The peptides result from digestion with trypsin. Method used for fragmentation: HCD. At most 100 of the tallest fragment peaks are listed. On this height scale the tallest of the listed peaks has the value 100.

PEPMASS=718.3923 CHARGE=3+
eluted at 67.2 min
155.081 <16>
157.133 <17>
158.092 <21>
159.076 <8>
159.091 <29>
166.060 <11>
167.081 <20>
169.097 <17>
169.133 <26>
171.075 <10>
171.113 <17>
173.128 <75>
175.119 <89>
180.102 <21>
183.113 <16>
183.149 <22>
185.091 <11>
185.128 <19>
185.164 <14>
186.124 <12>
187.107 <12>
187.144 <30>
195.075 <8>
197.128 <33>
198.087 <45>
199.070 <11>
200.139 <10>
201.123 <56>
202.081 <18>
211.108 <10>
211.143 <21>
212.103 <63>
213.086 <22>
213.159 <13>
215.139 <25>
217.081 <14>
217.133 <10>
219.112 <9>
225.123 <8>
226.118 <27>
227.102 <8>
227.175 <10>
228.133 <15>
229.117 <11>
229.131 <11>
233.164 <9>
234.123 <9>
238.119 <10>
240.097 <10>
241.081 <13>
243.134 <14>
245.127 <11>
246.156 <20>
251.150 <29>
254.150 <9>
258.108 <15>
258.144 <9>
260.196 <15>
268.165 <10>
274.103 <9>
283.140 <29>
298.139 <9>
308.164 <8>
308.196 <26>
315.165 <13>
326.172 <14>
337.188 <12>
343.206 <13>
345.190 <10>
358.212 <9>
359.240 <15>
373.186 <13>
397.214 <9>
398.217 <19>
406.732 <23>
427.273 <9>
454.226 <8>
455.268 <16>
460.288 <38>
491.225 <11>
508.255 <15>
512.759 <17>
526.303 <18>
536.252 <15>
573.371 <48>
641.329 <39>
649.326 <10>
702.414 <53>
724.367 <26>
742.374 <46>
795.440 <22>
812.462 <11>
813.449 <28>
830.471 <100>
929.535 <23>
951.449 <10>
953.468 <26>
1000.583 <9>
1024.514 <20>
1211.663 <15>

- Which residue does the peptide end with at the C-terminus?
  Arginine (R).

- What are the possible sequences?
  1) SLPPLFADTPNAVQELTIAR [99%]

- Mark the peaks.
  y1 (175.119) | y2 (246.156) | y3 (359.240) | y4 (460.288) | y5 (573.371) | y6 (702.414) | y7 (830.471) | y8 (929.535) | y9 (1000.583) | y11 (1211.663) | b2 (201.123) | y1-NH3 (158.092) | y2-NH3 (229.131) | y7-H2O (812.462) | y7-NH3 (813.449) | y7-H2O^2+ (406.732) | b2-H2O (183.113) | a2 (173.128) | internal-PNA (283.140) | internal-LPP (308.196) | internal-PLF (358.212) | internal-PPLFA (526.303) | internal-PPLFAD (641.329)

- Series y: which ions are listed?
  y1, y2, y3, y4, y5, y6, y7, y8, y9 and y11.

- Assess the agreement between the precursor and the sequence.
  Calc. m/z 718.3915, error +1.0 ppm.